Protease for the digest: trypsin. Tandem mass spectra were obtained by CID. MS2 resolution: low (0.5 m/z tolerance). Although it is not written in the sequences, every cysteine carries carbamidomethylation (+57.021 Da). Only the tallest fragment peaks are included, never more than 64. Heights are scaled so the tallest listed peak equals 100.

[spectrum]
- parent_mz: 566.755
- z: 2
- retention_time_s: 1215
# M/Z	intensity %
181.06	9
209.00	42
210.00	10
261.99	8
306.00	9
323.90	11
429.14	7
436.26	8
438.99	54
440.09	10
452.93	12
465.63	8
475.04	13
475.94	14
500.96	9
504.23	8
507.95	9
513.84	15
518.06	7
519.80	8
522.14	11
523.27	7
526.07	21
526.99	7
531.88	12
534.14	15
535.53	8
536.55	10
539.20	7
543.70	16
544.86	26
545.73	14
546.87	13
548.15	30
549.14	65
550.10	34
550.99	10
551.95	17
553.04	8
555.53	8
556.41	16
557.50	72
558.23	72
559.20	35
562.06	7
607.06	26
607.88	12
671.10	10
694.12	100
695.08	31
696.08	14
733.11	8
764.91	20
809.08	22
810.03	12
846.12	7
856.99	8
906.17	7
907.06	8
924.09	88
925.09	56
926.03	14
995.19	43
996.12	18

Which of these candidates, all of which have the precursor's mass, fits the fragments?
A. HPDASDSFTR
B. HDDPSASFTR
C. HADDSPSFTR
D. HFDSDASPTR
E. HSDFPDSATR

The peptide is HADDSPSFTR (C). The number of matched b and y ions is 4 for A, 6 for B, 11 for C, 5 for D and 5 for E.

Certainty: 99%
Labelled peaks:
y6 694.12
y8 924.09
parent-18^2 557.50
y8 isotope 925.09
b4 438.99
y9 995.19
b2 209.00
y6 isotope 695.08
y5 607.06
y7 809.08
b5 526.07
y9 isotope 996.12
y7 isotope 810.03
y5 isotope 607.88
b3 323.90
b4 isotope 440.09
b3-18 306.00
a2 181.06
b5-18 507.95
b8 856.99
y8-17 907.06
b8^2 429.14
b5 isotope 526.99
y8-18 906.17